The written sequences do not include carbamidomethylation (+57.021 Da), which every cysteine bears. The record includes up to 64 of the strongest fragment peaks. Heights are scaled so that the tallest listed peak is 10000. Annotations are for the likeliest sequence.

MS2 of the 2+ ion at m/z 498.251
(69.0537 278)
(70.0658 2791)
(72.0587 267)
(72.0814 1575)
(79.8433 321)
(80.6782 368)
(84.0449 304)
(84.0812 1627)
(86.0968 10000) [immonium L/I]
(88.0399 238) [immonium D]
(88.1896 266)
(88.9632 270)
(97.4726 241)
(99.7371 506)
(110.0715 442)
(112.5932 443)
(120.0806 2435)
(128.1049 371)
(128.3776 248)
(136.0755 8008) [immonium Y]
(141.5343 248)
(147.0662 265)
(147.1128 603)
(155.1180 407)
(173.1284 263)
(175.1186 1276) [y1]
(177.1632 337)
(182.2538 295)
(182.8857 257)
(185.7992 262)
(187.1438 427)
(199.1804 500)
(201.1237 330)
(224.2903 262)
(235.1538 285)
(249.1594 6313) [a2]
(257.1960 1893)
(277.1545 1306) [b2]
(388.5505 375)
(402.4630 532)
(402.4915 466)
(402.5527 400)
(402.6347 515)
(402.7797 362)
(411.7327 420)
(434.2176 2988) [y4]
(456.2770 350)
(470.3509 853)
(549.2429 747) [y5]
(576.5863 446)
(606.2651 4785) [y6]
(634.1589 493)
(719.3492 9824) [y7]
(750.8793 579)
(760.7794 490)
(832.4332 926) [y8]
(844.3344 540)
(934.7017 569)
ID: YLLGDMAGR (secure, 99%)
Monoisotopic mass: 994.4906 Da | Share of listed intensity explained: 63% | Backbone bonds with an ion: 6 of 8 | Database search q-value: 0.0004 | Precursor neutral mass: 994.487 Da

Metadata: Species sampled: Schistosoma mansoni. Sample details: material: esophageal fragment of adult worm; time: adult, 45 days after mouse infection. For digestion, trypsin was used. The measurements were made on Q Exactive HF.